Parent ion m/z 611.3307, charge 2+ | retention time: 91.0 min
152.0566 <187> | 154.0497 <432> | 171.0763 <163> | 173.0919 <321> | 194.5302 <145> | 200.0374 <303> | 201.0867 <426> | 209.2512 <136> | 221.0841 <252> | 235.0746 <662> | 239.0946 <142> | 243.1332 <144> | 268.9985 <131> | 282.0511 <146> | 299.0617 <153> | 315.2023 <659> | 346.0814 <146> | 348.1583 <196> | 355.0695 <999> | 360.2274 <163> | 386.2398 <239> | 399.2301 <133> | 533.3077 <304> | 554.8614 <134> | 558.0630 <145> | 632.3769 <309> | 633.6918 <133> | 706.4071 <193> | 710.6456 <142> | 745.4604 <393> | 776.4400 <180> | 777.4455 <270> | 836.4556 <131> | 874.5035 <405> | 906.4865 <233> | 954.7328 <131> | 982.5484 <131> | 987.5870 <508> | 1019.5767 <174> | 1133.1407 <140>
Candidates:
1. SM(ox)LELVFAPAK - almost certain
Modifications: oxidation on M2; Formula: C56H92N12O16S; Precursor error: -0.5 ppm; Cleavages seen: 7 of 10; Protein match: Phytoene dehydrogenase (PDS, Q6J213); Observed mass: 1220.647 Da
Explained peaks:
171.0763 → b2-CH4SO
235.0746 → b2
315.2023 → y3
348.1583 → b3
360.2274 → int LVF
386.2398 → y4
533.3077 → y5
632.3769 → y6
745.4604 → y7
874.5035 → y8
987.5870 → y9

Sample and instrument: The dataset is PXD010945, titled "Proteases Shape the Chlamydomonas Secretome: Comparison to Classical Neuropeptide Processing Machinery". The sample was obtained from Chlamydomonas reinhardtii. Sample conditions: material: soluble secretome of mating gametes; extract: SDS-PAGE gel slice, tryptic digest. Digestion of the proteins employed trypsin. Acquisition instrument: Orbitrap Fusion.